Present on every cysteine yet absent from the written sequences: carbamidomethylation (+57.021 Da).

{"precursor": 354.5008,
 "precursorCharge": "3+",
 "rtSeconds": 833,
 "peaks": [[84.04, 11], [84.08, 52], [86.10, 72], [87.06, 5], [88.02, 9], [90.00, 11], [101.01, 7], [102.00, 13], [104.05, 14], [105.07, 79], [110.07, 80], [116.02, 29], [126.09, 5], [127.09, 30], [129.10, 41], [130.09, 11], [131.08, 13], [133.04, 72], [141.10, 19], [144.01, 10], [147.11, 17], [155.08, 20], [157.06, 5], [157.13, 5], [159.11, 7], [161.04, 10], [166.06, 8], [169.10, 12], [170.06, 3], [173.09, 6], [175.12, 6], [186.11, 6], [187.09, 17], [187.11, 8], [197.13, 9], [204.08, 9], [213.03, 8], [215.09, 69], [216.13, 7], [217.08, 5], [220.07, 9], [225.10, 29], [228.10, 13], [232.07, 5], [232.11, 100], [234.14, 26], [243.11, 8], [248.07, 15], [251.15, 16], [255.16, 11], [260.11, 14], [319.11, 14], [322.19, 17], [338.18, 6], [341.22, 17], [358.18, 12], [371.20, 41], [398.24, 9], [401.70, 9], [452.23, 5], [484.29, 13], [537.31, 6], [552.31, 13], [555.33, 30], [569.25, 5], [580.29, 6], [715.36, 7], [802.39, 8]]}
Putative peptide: CVSCAIHSK, confident, 99%
Chemical formula: C42H72N14O14S2; Bonds covered: 7 of 8; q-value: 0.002; Order taken from the database: C1-V2
Assigned peaks: [(84.08, "imm. K-NH3"), (86.10, "imm. L/I"), (110.07, "imm. H"), (129.10, "y1-H2O"), (130.09, "y1-NH3"), (133.04, "a1"), (147.11, "y1"), (159.11, "int VS-CO"), (169.10, "int VS-H2O"), (186.11, "y3++"), (187.11, "int VS"), (204.08, "int CA-CO"), (216.13, "y2-H2O"), (220.07, "int SC-CO"), (225.10, "int HS"), (232.07, "int CA"), (232.11, "a2"), (234.14, "y2"), (248.07, "int SC"), (251.15, "int IH"), (260.11, "b2"), (319.11, "int SCA"), (322.19, "int AIH"), (338.18, "int IHS"), (358.18, "y6++"), (371.20, "y3"), (401.70, "y7++"), (484.29, "y4"), (537.31, "y5-H2O"), (555.33, "y5"), (715.36, "y6"), (802.39, "y7")]

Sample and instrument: The sample originates from Homo sapiens. Sample conditions: strain: SW1353; material: isolated ribosomes (cytoplasmic fraction); treatment: control (medium refresh); time: 3 days; medium: DMEM high glucose with 10% fetal calf serum; extract: sucrose cushion ribosome pellet. Protease used: trypsin. Measured on Q Exactive HF.